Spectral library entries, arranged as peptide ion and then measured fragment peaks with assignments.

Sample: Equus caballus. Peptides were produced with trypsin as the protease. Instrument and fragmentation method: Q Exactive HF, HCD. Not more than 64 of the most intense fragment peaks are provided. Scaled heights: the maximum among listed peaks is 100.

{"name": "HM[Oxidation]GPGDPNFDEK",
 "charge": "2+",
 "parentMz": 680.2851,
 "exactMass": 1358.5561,
 "moz": [101.072, 110.072, 120.081, 129.102, 130.086, 141.102, 143.118, 147.113, 175.120, 186.124, 193.109, 202.082, 204.077, 212.103, 221.104, 240.134, 258.145, 260.114, 270.109, 272.173, 276.156, 278.127, 285.102, 297.119, 301.444, 315.130, 327.130, 342.122, 359.170, 391.183, 410.168, 457.171, 474.206, 509.729, 529.214, 538.247, 545.265, 547.226, 603.240, 611.225, 630.773, 639.283, 648.285, 652.289, 671.816, 731.339, 732.322, 743.302, 749.346, 758.324, 800.318, 822.318, 844.434, 905.390, 921.398, 945.476, 1018.448, 1020.416, 1040.438, 1057.460, 1075.468, 1084.407, 1158.510, 1222.507],
 "abundance": [4, 68, 10, 30, 12, 5, 5, 20, 6, 4, 26, 6, 20, 12, 43, 8, 33, 5, 8, 5, 24, 6, 43, 5, 5, 6, 7, 4, 4, 11, 5, 5, 19, 6, 7, 13, 6, 37, 8, 42, 4, 9, 26, 9, 5, 5, 6, 6, 100, 5, 9, 9, 6, 4, 6, 15, 14, 9, 5, 5, 43, 6, 11, 6],
 "annotation": ["", "imm(H)", "imm(F)", "y(1)-H2O", "y(1)-NH3", "", "", "y(1)", "", "", "", "", "", "PN internal", "b(2)-CH4SO", "", "y(2)-H2O", "", "PGD internal", "", "y(2)", "b(3)-CH4SO", "b(2)", "", "", "", "DPN internal", "b(3)", "PNF internal", "y(3)", "", "", "", "y(9) 2+", "", "y(4)", "", "b(6)-CH4SO", "y(11)-NH3 2+", "b(6)", "", "", "precursor-CH4SO 2+", "y(5)", "", "y(6)-H2O", "y(6)-NH3", "", "y(6)", "b(8)-CH4SO", "", "b(8)", "", "b(9)-CH4SO", "y(8)", "", "y(9)", "b(10)-CH4SO", "", "y(10)-H2O", "y(10)", "b(10)", "y(11)-CH4SO", "y(11)"]}
Assignment confidence: 0.99

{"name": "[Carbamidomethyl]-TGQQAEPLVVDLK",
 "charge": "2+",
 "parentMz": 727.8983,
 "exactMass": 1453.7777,
 "moz": [101.071, 120.081, 129.102, 130.086, 131.081, 136.076, 143.118, 144.077, 147.113, 159.076, 159.092, 167.094, 170.093, 171.078, 175.119, 187.108, 188.103, 198.087, 200.105, 200.140, 204.135, 211.144, 216.098, 233.125, 240.098, 244.166, 257.125, 257.161, 260.197, 285.156, 299.136, 310.213, 311.136, 315.167, 319.162, 327.130, 344.157, 354.177, 361.186, 372.189, 375.225, 432.247, 472.214, 474.293, 485.273, 524.309, 526.224, 543.252, 573.365, 672.297, 739.376, 783.498, 894.537, 912.548, 925.454, 983.579, 984.594, 996.528, 1024.522, 1094.616, 1111.635, 1112.594, 1171.640, 1252.640],
 "abundance": [33, 30, 69, 18, 37, 25, 16, 15, 37, 13, 10, 12, 14, 11, 16, 11, 17, 21, 12, 32, 28, 17, 44, 20, 15, 45, 14, 25, 41, 13, 20, 23, 14, 14, 19, 14, 49, 43, 18, 26, 36, 12, 30, 43, 17, 37, 10, 27, 19, 15, 14, 100, 12, 26, 12, 46, 21, 13, 16, 22, 16, 15, 15, 11],
 "annotation": ["imm(Q)", "", "y(1)-H2O", "y(1)-NH3", "a(1)", "", "", "", "y(1)", "b(1)", "", "", "", "", "", "", "a(2)", "b(2)-H2O", "QA internal", "", "", "PL internal", "b(2)", "", "", "", "QQ internal", "", "y(2)", "", "", "PLV internal", "", "", "", "b(3)-NH3", "b(3)", "", "", "", "y(3)", "", "b(4)", "y(4)", "", "PLVVD internal", "b(5)-NH3", "b(5)", "y(5)", "b(6)", "", "y(7)", "y(8)-H2O", "y(8)", "", "y(9)", "", "", "", "y(10)-NH3", "y(10)", "", "", ""]}
Assignment confidence: 0.85